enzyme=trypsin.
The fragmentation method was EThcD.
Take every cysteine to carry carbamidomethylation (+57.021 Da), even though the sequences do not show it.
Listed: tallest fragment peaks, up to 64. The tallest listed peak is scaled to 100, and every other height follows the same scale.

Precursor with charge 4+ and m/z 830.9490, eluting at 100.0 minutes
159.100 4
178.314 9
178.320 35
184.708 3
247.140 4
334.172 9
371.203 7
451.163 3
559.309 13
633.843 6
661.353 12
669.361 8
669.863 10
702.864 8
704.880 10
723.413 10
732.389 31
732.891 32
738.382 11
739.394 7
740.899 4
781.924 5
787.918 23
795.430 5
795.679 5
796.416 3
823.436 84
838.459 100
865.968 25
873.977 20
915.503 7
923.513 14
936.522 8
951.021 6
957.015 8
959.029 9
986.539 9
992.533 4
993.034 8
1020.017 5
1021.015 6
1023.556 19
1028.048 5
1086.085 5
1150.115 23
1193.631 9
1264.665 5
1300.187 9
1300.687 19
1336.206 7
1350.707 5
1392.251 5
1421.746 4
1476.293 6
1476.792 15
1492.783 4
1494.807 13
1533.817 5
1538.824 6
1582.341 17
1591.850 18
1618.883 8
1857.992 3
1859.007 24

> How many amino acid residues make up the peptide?
A total of 37 residues.

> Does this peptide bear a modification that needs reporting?
No modifications to list.

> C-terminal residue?
R, arginine.

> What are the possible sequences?
AAPNAPLAAAASQAQAAVAPVAAAPAPTAAPSKPSSR
Confidence in the match: high

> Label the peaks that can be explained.
- 159.10: z1
- 247.14: z2+1
- 334.17: z3+1
- 371.20: c4
- 559.31: y18(3+)
- 633.84: y13(2+)
- 669.36: y14(2+)
- 669.86: y14(2+) 13C
- 704.88: y15(2+)
- 723.41: c8
- 732.39: z16(2+)
- 732.89: z16(2+) 13C
- 781.92: z17(2+)
- 795.43: y35(4+)
- 795.68: y35(4+) 13C
- 838.46: y18(2+)
- 865.97: z19(2+)
- 873.98: y19(2+)
- 915.50: z20(2+)
- 923.51: y20(2+)
- 936.52: c11
- 951.02: z21(2+)
- 959.03: y21(2+)
- 986.54: z22(2+)
- 1023.56: c12
- 1086.09: z24(2+)
- 1150.12: z25(2+)
- 1193.63: z26(2+)
- 1264.67: z28(2+)
- 1300.19: z29(2+)
- 1300.69: z29(2+) 13C
- 1350.71: c15
- 1392.25: z31(2+)
- 1421.75: c16
- 1476.29: z33(2+)
- 1476.79: z33(2+) 13C
- 1492.78: c17
- 1538.82: c35(2+)
- 1582.34: c36(2+)
- 1591.85: c18
- 1857.99: c21-1
- 1859.01: c21